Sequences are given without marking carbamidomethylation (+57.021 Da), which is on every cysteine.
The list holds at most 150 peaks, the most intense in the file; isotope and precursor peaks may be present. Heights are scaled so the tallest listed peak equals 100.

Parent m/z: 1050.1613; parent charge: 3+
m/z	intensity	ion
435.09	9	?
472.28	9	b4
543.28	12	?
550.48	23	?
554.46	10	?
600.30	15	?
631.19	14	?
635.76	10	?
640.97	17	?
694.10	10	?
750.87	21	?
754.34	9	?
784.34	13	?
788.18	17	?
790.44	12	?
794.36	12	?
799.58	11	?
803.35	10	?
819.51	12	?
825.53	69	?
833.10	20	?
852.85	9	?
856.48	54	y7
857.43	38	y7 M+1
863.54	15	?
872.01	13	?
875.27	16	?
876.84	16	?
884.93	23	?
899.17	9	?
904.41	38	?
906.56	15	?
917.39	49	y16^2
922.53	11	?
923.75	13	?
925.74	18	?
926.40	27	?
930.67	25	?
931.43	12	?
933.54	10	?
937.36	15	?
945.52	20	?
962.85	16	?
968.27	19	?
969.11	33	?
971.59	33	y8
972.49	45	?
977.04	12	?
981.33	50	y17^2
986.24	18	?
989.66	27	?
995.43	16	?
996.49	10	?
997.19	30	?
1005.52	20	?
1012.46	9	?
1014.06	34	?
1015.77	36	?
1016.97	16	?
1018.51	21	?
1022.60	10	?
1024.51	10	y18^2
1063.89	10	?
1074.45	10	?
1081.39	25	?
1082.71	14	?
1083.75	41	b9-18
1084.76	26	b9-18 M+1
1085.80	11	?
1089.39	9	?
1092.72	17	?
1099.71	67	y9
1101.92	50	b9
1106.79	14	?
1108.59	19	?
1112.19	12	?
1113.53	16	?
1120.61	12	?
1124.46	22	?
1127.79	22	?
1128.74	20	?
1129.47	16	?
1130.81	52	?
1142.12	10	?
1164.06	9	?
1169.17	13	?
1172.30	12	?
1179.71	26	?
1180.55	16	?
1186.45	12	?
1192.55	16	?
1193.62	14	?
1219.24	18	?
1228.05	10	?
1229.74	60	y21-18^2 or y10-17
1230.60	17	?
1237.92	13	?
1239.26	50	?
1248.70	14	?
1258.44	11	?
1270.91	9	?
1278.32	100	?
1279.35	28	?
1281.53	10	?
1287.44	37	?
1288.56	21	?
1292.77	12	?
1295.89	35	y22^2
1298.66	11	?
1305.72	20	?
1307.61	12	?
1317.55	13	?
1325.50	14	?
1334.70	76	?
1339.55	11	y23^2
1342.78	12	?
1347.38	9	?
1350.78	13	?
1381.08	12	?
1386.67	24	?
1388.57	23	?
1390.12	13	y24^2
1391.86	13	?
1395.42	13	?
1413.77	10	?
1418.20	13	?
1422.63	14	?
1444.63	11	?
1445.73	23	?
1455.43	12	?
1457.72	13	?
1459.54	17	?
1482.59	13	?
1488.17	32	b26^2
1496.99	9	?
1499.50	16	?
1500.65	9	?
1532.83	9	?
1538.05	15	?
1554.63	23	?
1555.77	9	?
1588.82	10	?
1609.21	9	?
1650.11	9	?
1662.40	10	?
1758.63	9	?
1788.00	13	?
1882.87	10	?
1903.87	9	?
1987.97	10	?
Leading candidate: LQETSNW[+15.9949]LLSQQQADGSFQDPCPVLDR
Conf.: 0.25

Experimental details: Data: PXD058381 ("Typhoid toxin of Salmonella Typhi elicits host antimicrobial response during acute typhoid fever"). In terms of species, the sample is from Homo sapiens. Sample conditions: material: blood plasma, immunodepleted of 14 abundant proteins. Cleaved with trypsin. The peptide ions were fragmented by CID; the mass spectrometer was LTQ Orbitrap Elite. Expect fragment mass errors of up to 0.5 m/z.